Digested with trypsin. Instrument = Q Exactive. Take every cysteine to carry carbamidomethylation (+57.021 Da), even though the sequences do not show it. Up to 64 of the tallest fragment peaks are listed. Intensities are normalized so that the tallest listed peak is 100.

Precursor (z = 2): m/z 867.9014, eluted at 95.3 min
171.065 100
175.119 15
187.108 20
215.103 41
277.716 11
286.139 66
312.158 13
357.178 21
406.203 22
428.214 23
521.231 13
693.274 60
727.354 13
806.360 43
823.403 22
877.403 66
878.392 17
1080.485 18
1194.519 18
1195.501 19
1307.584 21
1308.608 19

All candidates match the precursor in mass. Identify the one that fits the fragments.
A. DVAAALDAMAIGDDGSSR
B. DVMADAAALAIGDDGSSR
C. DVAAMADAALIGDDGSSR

A, i.e. DVAAALDAMAIGDDGSSR. b and y ions matched to peaks: 13 for A, 7 for B and 8 for C.

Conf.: very strong, 99%
Ions assigned:
175.119 → y1+
187.108 → a2+
215.103 → b2+
286.139 → b3+
357.178 → b4+
406.203 → y4+
428.214 → b5+
521.231 → y5+
693.274 → y7+
727.354 → b8+
806.360 → y8+
877.403 → y9+
1194.519 → y12+
1307.584 → y13+